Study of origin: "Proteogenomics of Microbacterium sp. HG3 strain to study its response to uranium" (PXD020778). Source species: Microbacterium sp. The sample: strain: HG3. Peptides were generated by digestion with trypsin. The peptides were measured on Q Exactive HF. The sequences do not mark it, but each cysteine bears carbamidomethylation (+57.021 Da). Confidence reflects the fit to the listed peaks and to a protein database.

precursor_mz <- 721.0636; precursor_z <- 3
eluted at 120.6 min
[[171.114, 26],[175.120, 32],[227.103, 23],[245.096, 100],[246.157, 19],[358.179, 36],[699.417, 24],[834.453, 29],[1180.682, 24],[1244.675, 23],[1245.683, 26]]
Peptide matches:
1. VAIYLPM(+15.99)IPEAIASM(+15.99)LAVAR [likely, 65%]
2. VALYLPM(+15.99)IPEAIASM(+15.99)LAVAR [long shot, 20%]
Peaks accounted for under the best match:
internal-LPM(+15.99)	358.18
y(1)	175.12
y(8)	834.45
y(12) iso1	1245.68
b(2)	171.11
y(7)-CH4SO	699.42
y(12)-CH4SO	1180.68
y(12)	1244.68
y(2)	246.16